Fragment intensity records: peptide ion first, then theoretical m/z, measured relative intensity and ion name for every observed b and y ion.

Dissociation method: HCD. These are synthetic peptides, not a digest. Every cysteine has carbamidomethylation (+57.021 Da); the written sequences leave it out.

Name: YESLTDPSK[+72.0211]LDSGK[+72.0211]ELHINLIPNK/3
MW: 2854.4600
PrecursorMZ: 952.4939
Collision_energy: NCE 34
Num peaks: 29
147.1128 50 y1
261.1557 140 y2
293.1132 366 b2
358.2085 999 y3
380.1452 253 b3
471.2926 75 y4
493.2293 13 b4
531.3269 16 y9^2
584.3766 10 y5
594.2770 13 b5
698.4196 53 y6
709.3039 27 b6
767.9330 17 y13^2
811.5036 26 y7
825.4465 30 y14^2
881.9885 25 y15^2
948.5625 63 y8
982.0466 22 y16^2
1025.5626 11 y17^2
1061.6466 30 y9
1074.0890 120 y18^2
1131.6024 28 y19^2
1182.1262 14 y20^2
1190.6892 24 y10
1390.8053 13 y11
1447.8268 23 y12
1534.8588 59 y13
1649.8857 76 y14
1762.9697 47 y15

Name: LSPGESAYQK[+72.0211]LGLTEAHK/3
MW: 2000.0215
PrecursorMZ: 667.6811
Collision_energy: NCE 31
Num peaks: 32
147.1128 246 y1
178.1080 17 y3^2
201.1234 376 b2
284.1717 224 y2
293.1532 30 y5^2
349.6952 39 y6^2
355.2088 192 y3
378.2060 124 y7^2
434.7480 66 y8^2
484.2514 151 y4
534.8060 67 y9^2
585.2991 349 y5
598.8353 6 y10^2
680.3670 86 y11^2
698.3832 167 y6
755.4046 999 y7
759.3959 76 b14^2
759.4016 76 y13^2
823.9172 51 b15^2
823.9229 51 y14^2
852.4336 60 y15^2
868.4887 473 y8
900.9600 281 y16^2
933.4312 295 b9
944.4760 30 y17^2
1068.6047 235 y9
1133.5474 24 b10
1196.6633 43 y10
1359.7267 45 y11
1430.7638 48 y12
1517.7845 12 b14
1517.7958 12 y13

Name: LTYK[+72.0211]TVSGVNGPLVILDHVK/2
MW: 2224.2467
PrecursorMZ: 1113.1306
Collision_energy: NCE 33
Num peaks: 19
147.1128 163 y1
215.1390 309 b2
246.1812 117 y2
383.2401 791 y3
498.2671 565 y4
578.3184 467 b4
611.3511 929 y5
679.3661 207 b5
724.4352 832 y6
823.5036 219 y7
865.4666 186 b7
1033.6405 260 y9
1090.6619 748 y10
1204.7048 710 y11
1303.7732 336 y12
1360.7947 578 y13
1447.8268 999 y14
1546.8951 305 y15
1647.9429 138 y16

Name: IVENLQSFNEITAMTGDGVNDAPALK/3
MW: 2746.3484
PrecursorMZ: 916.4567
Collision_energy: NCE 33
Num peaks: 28
147.1128 142 y1
213.1598 299 b2
260.1969 162 y2
331.2340 52 y3
342.2024 106 b3
428.2867 999 y4
456.2453 200 b4
499.3239 409 y5
528.7697 268 y11^2
569.3293 224 b5
579.2935 40 y12^2
614.3508 97 y6
697.3879 190 b6
728.3937 371 y7
784.4199 37 b7
787.3981 28 y16^2
827.4622 82 y8
884.4836 321 y9
931.4883 56 b8
999.5106 176 y10
1045.5312 65 b9
1056.5320 710 y11
1157.5797 447 y12
1174.5739 253 b10
1287.6580 27 b11
1288.6201 172 y13
1359.6573 71 y14
1460.7050 109 y15

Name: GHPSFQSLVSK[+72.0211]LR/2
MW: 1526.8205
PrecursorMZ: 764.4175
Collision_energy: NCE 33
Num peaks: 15
175.1190 127 y1
195.0876 687 b2
288.2030 74 y2
292.1404 13 b3
488.3191 14 y3
575.3511 102 y4
654.2994 14 b6
667.3774 175 y11^2
674.4196 117 y5
787.5036 64 y6
874.5356 207 y7
1002.5942 141 y8
1149.6626 119 y9
1236.6947 153 y10
1333.7474 999 y11